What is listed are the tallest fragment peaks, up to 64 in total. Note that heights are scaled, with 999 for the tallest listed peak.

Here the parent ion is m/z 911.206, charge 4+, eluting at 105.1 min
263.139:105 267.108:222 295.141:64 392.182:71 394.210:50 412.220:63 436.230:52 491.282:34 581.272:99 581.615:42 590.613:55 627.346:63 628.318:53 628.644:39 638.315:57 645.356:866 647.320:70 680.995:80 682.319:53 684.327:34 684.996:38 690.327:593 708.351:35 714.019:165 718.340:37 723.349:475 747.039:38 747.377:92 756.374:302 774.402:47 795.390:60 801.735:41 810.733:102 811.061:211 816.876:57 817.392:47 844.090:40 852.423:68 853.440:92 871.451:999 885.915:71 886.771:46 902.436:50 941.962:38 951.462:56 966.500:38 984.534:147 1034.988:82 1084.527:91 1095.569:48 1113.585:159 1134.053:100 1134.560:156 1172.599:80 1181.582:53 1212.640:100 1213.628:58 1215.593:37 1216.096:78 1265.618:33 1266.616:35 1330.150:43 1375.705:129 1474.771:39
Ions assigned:
| m/z | ion |
|---|---|
| 491.282 | y5+ |
| 645.356 | y7+ |
| 774.402 | y8+ |
| 871.451 | y9+ |
| 436.230 | y9++ |
| 984.534 | y10+ |
| 1113.585 | y11+ |
| 1212.640 | y12+ |
| 1375.705 | y13+ |
| 1474.771 | y14+ |
| 267.108 | b2+ |
| 581.272 | b6+ |
| 682.319 | b7+ |
| 795.390 | b8+ |
| 852.423 | b9+ |
| 1181.582 | b12+ |
| 816.876 | b16++ |
| 590.613 | b17+++ |
| 941.962 | b18++ |
| 628.318 | b18+++ |
| 647.320 | b19+++ |
| 1034.988 | b20++ |
| 690.327 | b20+++ |
| 1084.527 | b21++ |
| 723.349 | b21+++ |
| 1134.053 | b22++ |
| 756.374 | b22+++ |
| 1215.593 | b23++ |
| 810.733 | b23+++ |
| 886.771 | b25+++ |
| 627.346 | y7-H2O+ |
| 853.440 | y9-H2O+ |
| 1095.569 | y11-H2O+ |
| 1330.150 | y25-H2O++ |
| 263.139 | int(VY) |
| 392.182 | int(YVE) |
| 412.220 | int(PGGTV) |
| 811.061 | b23+++ M+1 |
| 1134.560 | b22++ M+1 |
| 1216.096 | b23++ M+1 |
Best hit: HEGSVATIGITDHAQDHLGEVVYVELPEPGGTVSK - 99%
Share of listed intensity explained: 82%; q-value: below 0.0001; Order taken from the database: H1-E2, G3-A6, I10-D12, H13-D16, P29-G30, G31-K35

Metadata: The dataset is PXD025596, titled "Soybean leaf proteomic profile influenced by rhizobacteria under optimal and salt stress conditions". Species of origin: Glycine max. Recorded for this sample: material: leaf; setting: growth chamber, vermiculite; time: 28 days after planting. Digestion protease: trypsin. Instrument = Q Exactive HF.